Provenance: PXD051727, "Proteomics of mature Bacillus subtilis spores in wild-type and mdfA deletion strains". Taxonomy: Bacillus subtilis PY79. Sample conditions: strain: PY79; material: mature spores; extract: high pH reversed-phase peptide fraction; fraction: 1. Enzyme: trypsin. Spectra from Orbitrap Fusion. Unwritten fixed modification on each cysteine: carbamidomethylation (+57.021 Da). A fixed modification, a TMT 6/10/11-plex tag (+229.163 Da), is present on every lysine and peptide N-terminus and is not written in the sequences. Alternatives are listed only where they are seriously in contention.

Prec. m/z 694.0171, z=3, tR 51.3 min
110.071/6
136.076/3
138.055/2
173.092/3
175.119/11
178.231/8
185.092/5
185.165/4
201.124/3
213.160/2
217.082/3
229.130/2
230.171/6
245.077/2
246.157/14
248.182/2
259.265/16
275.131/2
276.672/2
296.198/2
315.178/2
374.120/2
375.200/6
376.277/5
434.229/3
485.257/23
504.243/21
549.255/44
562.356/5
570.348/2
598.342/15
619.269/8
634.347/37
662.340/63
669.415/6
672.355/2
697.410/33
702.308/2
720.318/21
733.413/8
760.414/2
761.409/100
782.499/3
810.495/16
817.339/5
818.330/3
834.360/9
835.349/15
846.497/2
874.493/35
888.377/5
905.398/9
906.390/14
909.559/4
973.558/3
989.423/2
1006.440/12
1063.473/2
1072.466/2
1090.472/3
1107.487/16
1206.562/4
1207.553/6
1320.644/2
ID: GM[Oxidation]DIVIVTTANTDEEAR
P(correct): 99%
Formula: C83[13C]4H147N22[15N]O33S; Intensity explained: 83%; Bond coverage: 15 of 16; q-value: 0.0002; Protein match: Large ribosomal subunit protein uL5 (rplE, P12877); Location: 151-167; Organism: Bacillus subtilis; Measured neutral mass: 2079.029 Da
Peaks accounted for:
175.119	y1
246.157	y2
375.200	y3
504.243	y4
619.269	y5
720.318	y6
834.360	y7
905.398	y8
1006.440	y9
1107.487	y10
1206.562	y11
434.229	b2
549.255	b3
662.340	b4
761.409	b5
874.493	b6
973.558	b7
229.130	y2-NH3
702.308	y6-H2O
817.339	y7-NH3
888.377	y8-NH3
989.423	y9-NH3
1090.472	y10-NH3
485.257	b3-CH4SO
598.342	b4-CH4SO
697.410	b5-CH4SO
810.495	b6-CH4SO
909.559	b7-CH4SO
634.347	a4
733.413	a5
846.497	a6
173.092	int. TA
185.165	int. IV-CO
201.124	int. VT
213.160	int. IV
217.082	int. TD
245.077	int. DE
374.120	int. DEE
230.171	intact tag